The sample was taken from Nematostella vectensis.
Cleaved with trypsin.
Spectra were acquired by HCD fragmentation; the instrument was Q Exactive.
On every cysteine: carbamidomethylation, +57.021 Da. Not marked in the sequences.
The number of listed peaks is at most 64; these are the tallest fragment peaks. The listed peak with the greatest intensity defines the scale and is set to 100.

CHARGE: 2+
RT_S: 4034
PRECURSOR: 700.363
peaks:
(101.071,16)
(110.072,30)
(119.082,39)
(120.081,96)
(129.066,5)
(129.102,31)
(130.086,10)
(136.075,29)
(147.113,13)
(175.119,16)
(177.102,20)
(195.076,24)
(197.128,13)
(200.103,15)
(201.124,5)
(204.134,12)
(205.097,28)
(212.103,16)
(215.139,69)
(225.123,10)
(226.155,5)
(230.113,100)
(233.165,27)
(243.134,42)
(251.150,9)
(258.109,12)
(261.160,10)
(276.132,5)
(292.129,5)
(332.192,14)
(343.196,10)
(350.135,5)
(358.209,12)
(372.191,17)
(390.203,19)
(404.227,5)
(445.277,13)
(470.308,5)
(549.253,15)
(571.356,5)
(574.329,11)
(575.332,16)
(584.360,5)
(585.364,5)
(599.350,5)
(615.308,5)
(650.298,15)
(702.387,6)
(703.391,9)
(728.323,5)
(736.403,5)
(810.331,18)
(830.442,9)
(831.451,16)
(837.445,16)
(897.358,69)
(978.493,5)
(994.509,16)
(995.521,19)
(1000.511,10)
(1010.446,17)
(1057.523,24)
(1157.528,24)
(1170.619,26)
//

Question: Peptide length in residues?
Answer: Number of residues: 12.

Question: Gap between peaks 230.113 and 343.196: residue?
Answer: Gap of 113.083 observed, consistent with residue mass 113.084 for leucine or isoleucine (L/I).

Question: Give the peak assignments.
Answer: 147.113 (y1), 204.134 (y2), 332.192 (y3), 445.277 (y4), 736.403 (y6), 837.445 (y7), 1000.511 (y8), 1057.523 (y9), 1170.619 (y10), 230.113 (b2), 343.196 (b3), 129.102 (y1-H2O), 130.086 (y1-NH3), 212.103 (b2-H2O), 101.071 (imm(Q)), 136.075 (imm(Y))

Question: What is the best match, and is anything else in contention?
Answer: TQLGYTYQIQGK (confidence 99%)

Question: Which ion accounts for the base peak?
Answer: m/z 230.113 corresponds to b2, i.e. the first 2 residues (TQ), charge 1+.